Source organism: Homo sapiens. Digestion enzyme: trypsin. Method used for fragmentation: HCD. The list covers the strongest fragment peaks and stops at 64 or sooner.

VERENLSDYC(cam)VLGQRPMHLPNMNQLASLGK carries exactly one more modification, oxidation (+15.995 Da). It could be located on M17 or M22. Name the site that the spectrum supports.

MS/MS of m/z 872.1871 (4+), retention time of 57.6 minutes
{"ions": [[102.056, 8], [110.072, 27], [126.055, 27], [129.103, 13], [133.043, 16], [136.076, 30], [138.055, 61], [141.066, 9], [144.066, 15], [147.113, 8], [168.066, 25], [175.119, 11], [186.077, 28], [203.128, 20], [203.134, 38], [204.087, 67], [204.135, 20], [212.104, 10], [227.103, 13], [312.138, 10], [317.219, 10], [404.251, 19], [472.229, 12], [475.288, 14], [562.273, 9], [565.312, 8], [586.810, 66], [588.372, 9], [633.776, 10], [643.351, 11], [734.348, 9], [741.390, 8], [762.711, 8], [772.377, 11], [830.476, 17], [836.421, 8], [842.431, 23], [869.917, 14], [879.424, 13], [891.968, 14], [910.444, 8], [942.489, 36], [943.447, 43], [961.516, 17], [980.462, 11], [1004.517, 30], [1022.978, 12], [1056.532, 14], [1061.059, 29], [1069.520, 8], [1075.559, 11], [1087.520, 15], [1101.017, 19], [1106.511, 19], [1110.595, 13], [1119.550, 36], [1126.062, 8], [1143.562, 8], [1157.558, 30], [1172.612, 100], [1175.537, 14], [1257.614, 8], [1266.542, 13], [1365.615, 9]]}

Placement on M17 fits y11++ at 586.810, b19++ at 1157.558 and y11+ at 1172.612; placement on M22 does not. Localized to M17: VERENLSDYC(cam)VLGQRPM(ox)HLPNMNQLASLGK.

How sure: very strong, 99%
Assigned peaks: 147.113 (y1+ +K), 204.135 (y2+ +G), 317.219 (y3+ +L), 404.251 (y4+ +S), 475.288 (y5+ +A), 588.372 (y6+ +L), 830.476 (y8+ +NQ), 961.516 (y9+ +M), 1075.559 (y10+ +N), 1172.612 (y11+ +P), 586.810 (y11++), 643.351 (y12++ +L), 1004.517 (y18++), 1061.059 (y19++ +L), 1110.595 (y20++ +V), 741.390 (b6+), 943.447 (b8+ +SD), 472.229 (b8++), 1106.511 (b9+ +Y), 1266.542 (b10+ +C(cam)), 633.776 (b10++), 1365.615 (b11+ +V), 910.444 (b15++), 1101.017 (b18++ +PM(ox)H), 734.348 (b18+++), 1157.558 (b19++ +L), 129.103 (y1-H2O+), 212.104 (PN internal), 102.056 (E immonium), 110.072 (H immonium), 133.043 (C(cam) immonium), 136.076 (Y immonium)